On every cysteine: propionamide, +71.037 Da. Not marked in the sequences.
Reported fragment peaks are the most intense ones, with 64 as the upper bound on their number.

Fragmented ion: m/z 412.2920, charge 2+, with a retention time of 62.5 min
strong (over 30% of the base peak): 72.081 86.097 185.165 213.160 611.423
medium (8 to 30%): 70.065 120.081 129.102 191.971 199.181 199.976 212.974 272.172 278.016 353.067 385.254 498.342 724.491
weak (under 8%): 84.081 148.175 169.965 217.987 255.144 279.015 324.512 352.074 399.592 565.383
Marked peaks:
86.10 → imm(L/I)
185.17 → a2
611.42 → y5
213.16 → b2
72.08 → imm(V)
498.34 → y4
70.07 → imm(P)
385.25 → y3
272.17 → y2
255.14 → y2-NH3
Possible identities:
1) VLLLIPR	0.50
2) VILLLPR	0.50
Mass alone cannot separate the I and L versions.

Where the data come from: Sample species: Bos taurus. Conditions of this sample: strain: German Holstein; material: kidney cortex and medulla; medium: total mixed ration, 15% crude protein. Cleavage enzyme: trypsin. The experiment used Q Exactive HF as its mass spectrometer.